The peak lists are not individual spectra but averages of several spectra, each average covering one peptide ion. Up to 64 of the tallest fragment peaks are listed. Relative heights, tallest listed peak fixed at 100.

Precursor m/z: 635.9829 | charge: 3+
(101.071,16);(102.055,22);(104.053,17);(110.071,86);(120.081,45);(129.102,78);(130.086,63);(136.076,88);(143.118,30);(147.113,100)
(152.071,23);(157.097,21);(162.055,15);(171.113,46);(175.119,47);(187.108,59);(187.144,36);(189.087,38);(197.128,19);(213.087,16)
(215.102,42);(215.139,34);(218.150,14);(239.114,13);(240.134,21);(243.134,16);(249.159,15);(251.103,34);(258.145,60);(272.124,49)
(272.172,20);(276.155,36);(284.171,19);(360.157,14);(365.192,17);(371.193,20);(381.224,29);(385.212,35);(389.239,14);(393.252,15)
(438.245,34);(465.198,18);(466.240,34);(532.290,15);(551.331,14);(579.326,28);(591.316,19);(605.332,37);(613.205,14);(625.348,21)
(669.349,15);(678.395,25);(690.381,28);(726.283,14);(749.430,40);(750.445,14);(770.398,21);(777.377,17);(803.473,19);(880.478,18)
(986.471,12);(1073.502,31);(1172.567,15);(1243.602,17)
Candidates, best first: {"LGVDV[Oxidation]YAVSTDTHFTHK": "secure, 99%"}
Chemical formula: C85H128N22O28
Calculated monoisotopic mass: 1904.9268 Da
Share of listed intensity explained: 45%
Cleavages seen: 11 of 16
From protein: Alkyl hydroperoxide reductase C (ahpC, P0AE08)
Organism: Escherichia coli
Marked peaks: 147.113 -> y(1), 284.171 -> y(2), 532.290 -> y(4), 669.349 -> y(5), 770.398 -> y(6), 986.471 -> y(8), 1073.502 -> y(9), 1172.567 -> y(10), 1243.602 -> y(11), 171.113 -> b(2), 385.212 -> b(4), 129.102 -> y(1)-H2O, 130.086 -> y(1)-NH3, 143.118 -> a(2), 240.134 -> int. AVS-H2O, 258.145 -> int. AVS, 272.124 -> int. GVD, 465.198 -> int. DV[Oxidation]YA, 110.071 -> immonium H, 120.081 -> immonium F, 136.076 -> immonium Y

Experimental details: This sample is of Escherichia coli origin. The technique used to fragment the peptides was HCD.